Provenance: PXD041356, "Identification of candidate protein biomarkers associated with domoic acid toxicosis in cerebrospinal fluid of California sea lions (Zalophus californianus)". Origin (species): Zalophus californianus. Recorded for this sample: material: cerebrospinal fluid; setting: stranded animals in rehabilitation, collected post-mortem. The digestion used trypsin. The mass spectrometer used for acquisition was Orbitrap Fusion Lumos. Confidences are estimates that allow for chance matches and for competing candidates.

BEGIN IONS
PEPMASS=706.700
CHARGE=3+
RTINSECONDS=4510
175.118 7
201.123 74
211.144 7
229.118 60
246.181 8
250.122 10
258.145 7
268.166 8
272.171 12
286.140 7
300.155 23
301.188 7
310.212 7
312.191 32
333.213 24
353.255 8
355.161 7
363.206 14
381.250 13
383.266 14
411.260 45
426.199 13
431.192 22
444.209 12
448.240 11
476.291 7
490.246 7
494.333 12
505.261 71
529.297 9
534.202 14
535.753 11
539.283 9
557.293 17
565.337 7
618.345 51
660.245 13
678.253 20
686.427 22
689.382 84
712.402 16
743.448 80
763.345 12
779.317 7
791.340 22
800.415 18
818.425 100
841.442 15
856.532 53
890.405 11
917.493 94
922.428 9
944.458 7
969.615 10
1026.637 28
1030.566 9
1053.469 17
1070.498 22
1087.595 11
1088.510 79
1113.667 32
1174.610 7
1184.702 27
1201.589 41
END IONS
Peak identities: 246.18 y2+, 333.21 y3+, 448.24 y4+, 505.26 y5+, 618.35 y6+, 689.38 y7+, 818.43 y8+, 917.49 y9+, 1087.60 y11+, 312.19 b3+, 411.26 b4+, 565.34 b6+, 712.40 b7+, 841.44 b8+, 944.46 b9+, 1088.51 b11+, 1201.59 b12+, 800.42 y8-H2O+, 1070.50 b11-H2O+, 383.27 a4+, 201.12 VE-CO internal, 211.14 PL internal, 229.12 VE internal, 258.15 SGI internal, 286.14 LGD internal, 300.16 VEA internal, 310.21 PLV internal, 431.19 PGFE internal, 534.20 PGFEC internal
Candidate: TPLVPGFECSGIVEALGDSVK 0.99
Modified residues: none; Theoretical neutral mass: 2117.0715 Da; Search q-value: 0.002; Organism: Zalophus californianus; Order not fixed by the main ion series: T1-L3, P5-G6, V20-K21